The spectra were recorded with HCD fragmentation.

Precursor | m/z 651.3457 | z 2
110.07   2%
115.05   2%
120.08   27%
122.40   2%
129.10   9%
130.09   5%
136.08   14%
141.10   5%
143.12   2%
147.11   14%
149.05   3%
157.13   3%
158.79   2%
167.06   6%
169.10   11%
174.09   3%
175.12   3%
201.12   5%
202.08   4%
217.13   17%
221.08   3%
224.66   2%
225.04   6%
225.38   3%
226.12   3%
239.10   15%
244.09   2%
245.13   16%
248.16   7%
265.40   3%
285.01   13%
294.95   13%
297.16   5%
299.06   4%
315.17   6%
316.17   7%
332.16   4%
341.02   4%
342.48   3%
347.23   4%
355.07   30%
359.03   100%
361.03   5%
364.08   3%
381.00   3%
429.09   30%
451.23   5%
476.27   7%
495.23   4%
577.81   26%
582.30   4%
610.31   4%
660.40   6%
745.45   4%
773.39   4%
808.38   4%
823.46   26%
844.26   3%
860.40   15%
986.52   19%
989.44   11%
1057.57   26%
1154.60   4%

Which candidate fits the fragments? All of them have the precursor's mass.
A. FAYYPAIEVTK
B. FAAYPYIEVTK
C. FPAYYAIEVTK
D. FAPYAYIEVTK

C
Match counts for b and y ions: 7 for A, 6 for B, 12 for C and 9 for D.

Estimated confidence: 0.99
Assigned peaks:
m/z 120.08: immonium F
m/z 129.10: y1-H2O+
m/z 130.09: y1-NH3+
m/z 136.08: immonium Y
m/z 147.11: y1+
m/z 217.13: a2+
m/z 245.13: b2+
m/z 248.16: y2+
m/z 316.17: b3+
m/z 332.16: internal PAY
m/z 347.23: y3+
m/z 476.27: y4+
m/z 577.81: y10++
m/z 660.40: y6+
m/z 823.46: y7+
m/z 986.52: y8+
m/z 1057.57: y9+
m/z 1154.60: y10+